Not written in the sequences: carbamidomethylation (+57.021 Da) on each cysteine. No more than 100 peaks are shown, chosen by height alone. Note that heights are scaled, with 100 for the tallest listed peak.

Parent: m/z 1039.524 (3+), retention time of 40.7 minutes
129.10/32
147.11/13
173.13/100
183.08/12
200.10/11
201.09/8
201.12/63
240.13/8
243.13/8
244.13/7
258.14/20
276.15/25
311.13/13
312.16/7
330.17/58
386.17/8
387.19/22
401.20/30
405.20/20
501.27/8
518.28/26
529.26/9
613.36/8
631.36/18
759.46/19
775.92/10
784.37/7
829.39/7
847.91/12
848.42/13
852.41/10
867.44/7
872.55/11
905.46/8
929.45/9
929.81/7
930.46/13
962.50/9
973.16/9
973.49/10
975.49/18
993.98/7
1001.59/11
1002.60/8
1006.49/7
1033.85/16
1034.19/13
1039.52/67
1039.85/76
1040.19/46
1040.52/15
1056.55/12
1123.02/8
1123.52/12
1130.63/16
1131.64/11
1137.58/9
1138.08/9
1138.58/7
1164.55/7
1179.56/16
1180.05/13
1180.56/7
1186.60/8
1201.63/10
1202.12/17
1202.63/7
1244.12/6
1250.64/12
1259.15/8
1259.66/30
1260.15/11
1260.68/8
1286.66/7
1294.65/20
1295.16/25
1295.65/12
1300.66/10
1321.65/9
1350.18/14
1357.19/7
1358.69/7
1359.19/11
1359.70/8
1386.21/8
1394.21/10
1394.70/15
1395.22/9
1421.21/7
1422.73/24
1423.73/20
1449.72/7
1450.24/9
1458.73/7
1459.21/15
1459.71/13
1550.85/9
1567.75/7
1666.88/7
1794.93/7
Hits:
  SLEAQADKYSTKEDKYEEEIKLLEEK, 0.99
Chemical formula: C136H218N32O51
Intensity explained: 81%
Residues whose order the peaks leave open: S1-L2, S10-K12, E13-D14
Interpreted peaks: y1-H2O 129.10; y1 147.11; a2 173.13; EA-H2O internal 183.08; AQ internal 200.10; EA internal 201.09; b2 201.12; LE internal 243.13; DK internal 244.13; y2-H2O 258.14; y2 276.15; b3-H2O 312.16; b3 330.17; AQAD internal 386.17; y3-H2O 387.19; b4 401.20; y3 405.20; y4-NH3 501.27; y4 518.28; b5 529.26; y5-H2O 613.36; y5 631.36; y6 759.46; y12++ 775.92; b15++ 847.91; b15++ iso1 848.42; y7 872.55; b16++ 929.45; y23+++ 929.81; b17++ 993.98; y8 1001.59; y8 iso1 1002.60; b9 1006.49; precursor-NH3+++ 1033.85; precursor-NH3+++ iso1 1034.19; precursor+++ 1039.52; precursor+++ iso1 1039.85; precursor+++ iso2 1040.19; precursor+++ iso3 1040.52; b19++ 1123.02; b19++ iso1 1123.52; y9 1130.63; y18++ 1137.58; y18++ iso1 1138.08; y18++ iso2 1138.58; b20++ 1179.56; b20++ iso1 1180.05; b20++ iso2 1180.56; y19++ 1201.63; y19++ iso1 1202.12; y19++ iso2 1202.63; y20-NH3++ 1250.64; y20++ 1259.15; y10 1259.66; y21++ 1294.65; y21++ iso1 1295.16; y22-NH3++ 1350.18; y22++ 1358.69; y22++ iso1 1359.19; y22++ iso2 1359.70; y23++ 1394.21; y23++ iso1 1394.70; b24++ 1421.21; y11 1422.73; y11 iso1 1423.73; y24-H2O++ 1449.72; y24++ 1458.73; y12 1550.85; y14 1794.93

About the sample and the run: Sample species: Homo sapiens. Experimental condition: clinical group: histologically normal; time: fetal; material: heart; extract: basic reversed-phase peptide fractionation; method: basic reversed-phase fractionation, LTQ Orbitrap Elite; fraction: 08. Proteins were subjected to digestion with trypsin. Fragmentation technique: HCD.